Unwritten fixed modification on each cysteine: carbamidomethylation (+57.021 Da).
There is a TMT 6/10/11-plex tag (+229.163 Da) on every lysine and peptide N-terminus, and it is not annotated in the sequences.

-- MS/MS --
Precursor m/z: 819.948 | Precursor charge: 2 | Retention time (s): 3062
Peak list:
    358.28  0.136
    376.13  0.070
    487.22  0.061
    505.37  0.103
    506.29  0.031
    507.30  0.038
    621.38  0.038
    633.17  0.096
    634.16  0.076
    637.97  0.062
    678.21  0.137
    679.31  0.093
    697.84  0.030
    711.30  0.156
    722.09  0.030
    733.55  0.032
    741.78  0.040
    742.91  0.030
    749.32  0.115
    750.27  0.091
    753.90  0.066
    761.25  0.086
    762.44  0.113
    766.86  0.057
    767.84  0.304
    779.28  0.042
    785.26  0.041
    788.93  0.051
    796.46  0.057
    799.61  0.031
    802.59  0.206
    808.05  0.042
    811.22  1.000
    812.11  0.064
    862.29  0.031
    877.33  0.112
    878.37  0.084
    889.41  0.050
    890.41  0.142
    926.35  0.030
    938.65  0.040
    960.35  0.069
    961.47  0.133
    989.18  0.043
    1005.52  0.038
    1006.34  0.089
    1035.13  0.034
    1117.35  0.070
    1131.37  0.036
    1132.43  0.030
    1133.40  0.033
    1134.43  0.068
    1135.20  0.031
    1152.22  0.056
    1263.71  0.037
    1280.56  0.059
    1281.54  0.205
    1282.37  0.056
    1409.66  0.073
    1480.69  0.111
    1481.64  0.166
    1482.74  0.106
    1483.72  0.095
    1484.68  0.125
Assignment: EYRAAGEQEK - 90% / QFQQGAAGNMK via the M+1 peak - 5%
More than one peptide fits the precursor and some of the fragments.
Modified residues: only the fixed ones | Theoretical neutral mass: 1637.8779 Da | Share of listed intensity explained: 42% | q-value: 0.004 | Order taken from the database: Y2-R3, A5-G6
Assigned peaks under the best match: y1-18 = 358.28 | y1 = 376.13 | y2-18 = 487.22 | y2 = 505.37 | y2 iso1 = 506.29 | y3 = 633.17 | b3 = 678.21 | b4 = 749.32 | y4 = 762.44 | p-18(2+) = 811.22 | b6 = 877.33 | y6 = 890.41 | y7 = 961.47 | b7 = 1006.34 | b8 = 1134.43 | y9 = 1280.56

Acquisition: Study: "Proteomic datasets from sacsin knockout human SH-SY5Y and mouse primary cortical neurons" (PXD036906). The sample was prepared from Mus musculus. Digestion was done with trypsin. The fragments were produced by CID. Fragment masses are of low resolution, good to about 0.5 m/z.